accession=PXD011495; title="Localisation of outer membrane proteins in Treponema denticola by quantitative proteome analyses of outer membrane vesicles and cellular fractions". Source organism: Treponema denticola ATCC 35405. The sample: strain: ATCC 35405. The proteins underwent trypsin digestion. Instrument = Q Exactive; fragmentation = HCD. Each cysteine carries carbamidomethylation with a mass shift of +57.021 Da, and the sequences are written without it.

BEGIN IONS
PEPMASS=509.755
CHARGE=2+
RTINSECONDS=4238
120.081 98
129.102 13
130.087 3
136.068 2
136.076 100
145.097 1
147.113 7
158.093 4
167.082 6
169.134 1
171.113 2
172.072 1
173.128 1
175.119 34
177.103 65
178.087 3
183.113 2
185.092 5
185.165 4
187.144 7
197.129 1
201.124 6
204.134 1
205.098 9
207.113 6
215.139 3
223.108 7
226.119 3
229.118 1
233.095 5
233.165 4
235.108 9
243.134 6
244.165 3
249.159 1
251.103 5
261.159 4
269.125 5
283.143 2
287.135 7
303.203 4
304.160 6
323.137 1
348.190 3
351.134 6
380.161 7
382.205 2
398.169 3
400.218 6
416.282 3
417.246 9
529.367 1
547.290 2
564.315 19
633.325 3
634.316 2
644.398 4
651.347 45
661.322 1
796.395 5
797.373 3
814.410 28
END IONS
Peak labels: y1 = 175.12, y2 = 304.16, y3 = 417.25, y4 = 564.32, y5 = 651.35, y6 = 814.41, b2 = 205.10, y1-NH3 = 158.09, y2-NH3 = 287.14, y3-NH3 = 400.22, y4-NH3 = 547.29, y5-NH3 = 634.32, y6-H2O = 796.40, a2 = 177.10, internal-SF-CO = 207.11, internal-LE-CO = 215.14, internal-YS-CO = 223.11, internal-YS-H2O = 233.10, internal-FL-CO = 233.17, internal-SF = 235.11, internal-LE = 243.13, internal-YS = 251.10, internal-FL = 261.16, internal-SFL = 348.19, internal-FYS-H2O = 380.16, internal-FYS = 398.17, imm(F) = 120.08, imm(Y) = 136.08
Proposed sequence: GFYSFLER - 0.99
Modified residues: none; Formula: C49H67N11O13; Calculated mass: 1017.4920 Da; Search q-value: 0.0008; Taxon: Treponema denticola; Neutral mass: 1017.495 Da